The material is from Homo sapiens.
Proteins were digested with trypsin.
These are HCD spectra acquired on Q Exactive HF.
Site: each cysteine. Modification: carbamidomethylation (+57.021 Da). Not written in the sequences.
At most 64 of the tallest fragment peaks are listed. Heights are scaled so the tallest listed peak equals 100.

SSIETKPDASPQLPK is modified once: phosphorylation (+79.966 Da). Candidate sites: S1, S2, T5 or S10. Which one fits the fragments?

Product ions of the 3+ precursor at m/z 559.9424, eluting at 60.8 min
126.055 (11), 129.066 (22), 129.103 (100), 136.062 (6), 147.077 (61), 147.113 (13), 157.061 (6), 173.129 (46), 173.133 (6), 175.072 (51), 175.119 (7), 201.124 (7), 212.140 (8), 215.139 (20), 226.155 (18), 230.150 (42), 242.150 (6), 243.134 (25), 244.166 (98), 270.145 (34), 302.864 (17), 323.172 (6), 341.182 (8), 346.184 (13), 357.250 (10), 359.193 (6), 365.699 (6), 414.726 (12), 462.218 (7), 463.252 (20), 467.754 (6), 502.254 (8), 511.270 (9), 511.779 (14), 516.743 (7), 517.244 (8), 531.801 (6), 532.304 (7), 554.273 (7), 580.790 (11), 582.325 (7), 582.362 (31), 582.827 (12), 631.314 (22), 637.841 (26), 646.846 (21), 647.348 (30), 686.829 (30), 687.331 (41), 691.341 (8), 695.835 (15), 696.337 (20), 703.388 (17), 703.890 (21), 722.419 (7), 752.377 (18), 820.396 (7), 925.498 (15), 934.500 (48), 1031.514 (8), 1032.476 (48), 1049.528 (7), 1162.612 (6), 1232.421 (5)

The site turns out to be S10: SSIETKPDAS[+79.9663]PQLPK. The ions y9(2+) at 516.743, y10(2+) at 580.790 and y9 at 1032.476 fit S10 and not T5. The site that agrees with b2 at 175.072, y11(2+) at 631.314 and y9 at 1032.476 is S10 and not S2. Localization to S10 is in line with b2 at 175.072, y11(2+) at 631.314 and y9 at 1032.476; localization to S1 is not.

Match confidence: near certain
Assigned peaks:
| m/z | ion |
|---|---|
| 147.113 | y1 |
| 244.166 | y2 |
| 357.250 | y3 |
| 582.362 | y5 |
| 820.396 | y7 |
| 1032.476 | y9 |
| 516.743 | y9(2+) |
| 580.790 | y10(2+) |
| 631.314 | y11(2+) |
| 695.835 | y12(2+) |
| 752.377 | y13(2+) |
| 175.072 | b2 |
| 129.103 | y1-18 |
| 226.155 | y2-18 |
| 722.419 | y7-98 |
| 934.500 | y9-98 |
| 467.754 | y9-98(2+) |
| 531.801 | y10-98(2+) |
| 582.325 | y11-98(2+) |
| 646.846 | y12-98(2+) |
| 686.829 | y12-18(2+) |
| 703.388 | y13-98(2+) |
| 157.061 | b2-18 |
| 270.145 | b3-18 |
| 147.077 | a2 |
| 173.129 | int SI-28 |
| 201.124 | int SI |
| 212.140 | int TK-18 |
| 215.139 | int IE-28 |
| 230.150 | int TK |
| 242.150 | int QL |
| 243.134 | int IE |
| 341.182 | int KPD |
| 359.193 | int ETK |
| 517.244 | y9(2+) 13C |
| 532.304 | y10-98(2+) 13C |
| 647.348 | y12-98(2+) 13C |
| 687.331 | y12-18(2+) 13C |
| 696.337 | y12(2+) 13C |
| 703.890 | y13-98(2+) 13C |